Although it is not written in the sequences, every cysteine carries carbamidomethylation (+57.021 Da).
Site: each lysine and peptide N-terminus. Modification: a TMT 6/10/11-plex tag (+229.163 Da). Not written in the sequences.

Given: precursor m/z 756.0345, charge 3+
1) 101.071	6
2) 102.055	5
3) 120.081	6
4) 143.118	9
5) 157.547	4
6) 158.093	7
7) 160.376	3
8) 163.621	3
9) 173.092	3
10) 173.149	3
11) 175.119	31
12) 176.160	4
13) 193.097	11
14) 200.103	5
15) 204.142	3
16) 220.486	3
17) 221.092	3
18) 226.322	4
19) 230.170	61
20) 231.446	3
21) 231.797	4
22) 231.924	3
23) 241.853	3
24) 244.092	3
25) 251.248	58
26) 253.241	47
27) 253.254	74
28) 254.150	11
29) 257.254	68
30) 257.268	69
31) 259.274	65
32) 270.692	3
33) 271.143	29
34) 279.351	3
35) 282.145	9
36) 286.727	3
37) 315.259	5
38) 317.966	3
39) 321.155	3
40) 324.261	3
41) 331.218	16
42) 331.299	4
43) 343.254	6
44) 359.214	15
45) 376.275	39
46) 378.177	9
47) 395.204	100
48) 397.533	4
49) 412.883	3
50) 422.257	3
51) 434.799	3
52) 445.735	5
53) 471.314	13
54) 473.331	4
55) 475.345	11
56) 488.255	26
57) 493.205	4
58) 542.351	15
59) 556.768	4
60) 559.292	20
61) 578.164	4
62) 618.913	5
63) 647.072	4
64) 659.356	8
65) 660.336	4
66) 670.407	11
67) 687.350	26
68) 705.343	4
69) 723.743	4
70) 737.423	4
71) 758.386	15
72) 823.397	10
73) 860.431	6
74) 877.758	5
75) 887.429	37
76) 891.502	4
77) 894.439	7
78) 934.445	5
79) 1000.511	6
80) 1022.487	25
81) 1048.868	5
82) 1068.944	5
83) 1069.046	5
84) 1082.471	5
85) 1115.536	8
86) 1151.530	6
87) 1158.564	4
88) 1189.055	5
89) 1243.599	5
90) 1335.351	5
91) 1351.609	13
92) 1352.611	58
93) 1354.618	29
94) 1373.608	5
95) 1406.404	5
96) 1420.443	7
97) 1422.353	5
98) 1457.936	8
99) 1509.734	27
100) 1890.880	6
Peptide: LQAQSNEDQEAYTAAQNR (confident)
Calculated monoisotopic mass: 2265.0825 Da
Error: -0.3 ppm
Bond coverage: 13 of 17
Species: Mytilus galloprovincialis
Neutral mass: 2265.082 Da
Residues the ladder does not order: S5-E7, A15-N17
Fragment assignments: 230.170 (cleaved tag); 175.119 (y1); 1354.618 (b10-H2O); 488.255 (y4); 559.292 (y5); 542.351 (b3); 471.314 (b2); 670.407 (b4); 823.397 (y7); 1115.536 (b8); 894.439 (y8); 158.093 (y1-NH3); 343.254 (b1); 1000.511 (b7); 1151.530 (y10); 101.071 (imm Q); 1243.599 (b9); 102.055 (imm E); 315.259 (a1); 660.336 (y6)

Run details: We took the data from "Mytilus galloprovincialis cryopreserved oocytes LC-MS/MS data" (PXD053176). The sample comes from Mytilus galloprovincialis. Experimental condition: material: oocytes; multiplexed conditions: seawater control, DMSO 1.5 M, ethylene glycol 1.5 M, each cryoprotectant with flash freezing or monitored slow freezing; fraction: 1. enzyme=trypsin. Instrument | LTQ Orbitrap Elite.